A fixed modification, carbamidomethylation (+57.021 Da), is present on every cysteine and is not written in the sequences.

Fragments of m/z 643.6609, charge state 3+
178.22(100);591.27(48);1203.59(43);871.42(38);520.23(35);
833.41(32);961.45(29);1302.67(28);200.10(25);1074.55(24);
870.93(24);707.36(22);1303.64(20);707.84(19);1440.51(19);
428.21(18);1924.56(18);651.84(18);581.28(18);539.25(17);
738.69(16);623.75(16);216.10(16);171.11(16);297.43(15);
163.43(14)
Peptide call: GIQEAQVELQK[GG]ASEER - 0.99
Elemental formula: C79H133N25O31
Error: +0.5 ppm
Share of listed intensity explained: 58%
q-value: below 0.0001
Source protein: Pyridoxal-dependent decarboxylase domain-containing protein 1 (PDXDC1, Q6P996)
Organism: Homo sapiens
Precursor neutral mass: 1927.961 Da
Fragment assignments:
y4: 520.23
y5 +A: 591.27
y6 +K[GG]: 833.41
y7 +Q: 961.45
y8 +L: 1074.55
y9 +E: 1203.59
y10 +V: 1302.67
y10^2+: 651.84
b2 +GI: 171.11
b4 +QE: 428.21
y11-NH3^2+: 707.36
y14-H2O^2+: 870.93
y14-NH3^2+: 871.42
internal-AQ: 200.10

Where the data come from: Species: Homo sapiens. Experimental condition: strain: HEK293T; material: cells; extract: K-ε-GG ubiquitin remnant peptide enrichment. The digestion used trypsin. The instrument was Orbitrap Fusion Lumos, and the fragmentation method was HCD.